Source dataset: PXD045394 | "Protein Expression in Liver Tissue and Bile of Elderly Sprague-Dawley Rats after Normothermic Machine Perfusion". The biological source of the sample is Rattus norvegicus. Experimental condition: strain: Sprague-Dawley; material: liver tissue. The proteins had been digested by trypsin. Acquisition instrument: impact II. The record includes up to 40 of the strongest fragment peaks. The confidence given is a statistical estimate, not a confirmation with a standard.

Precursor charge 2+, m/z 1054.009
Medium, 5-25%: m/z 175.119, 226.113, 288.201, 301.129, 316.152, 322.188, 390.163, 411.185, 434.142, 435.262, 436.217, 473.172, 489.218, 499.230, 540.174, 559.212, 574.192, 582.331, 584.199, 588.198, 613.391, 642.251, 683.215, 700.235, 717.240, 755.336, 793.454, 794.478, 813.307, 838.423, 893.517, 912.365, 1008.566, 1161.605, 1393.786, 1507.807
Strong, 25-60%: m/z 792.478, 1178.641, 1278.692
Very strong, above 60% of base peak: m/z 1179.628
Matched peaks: y1 (175.12); y2 (288.20); y3 (435.26); internal-DGNW (473.17); y4 (582.33); b5-H2O (584.20); b6 (717.24); y6 (792.48); b7-NH3 (813.31); y7 (893.52); b8-NH3 (912.37); y10-NH3 (1161.61); y10 (1178.64)
Top hit: EDGNWDLVGNNTPIFFIR
P(correct): 90%
Intensity explained: 36%
Bond coverage: 8 of 17
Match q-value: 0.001
Neutral mass: 2106.003 Da
Residues the ladder does not order: E1-D6, L7-V8, G9-N11, P13-I14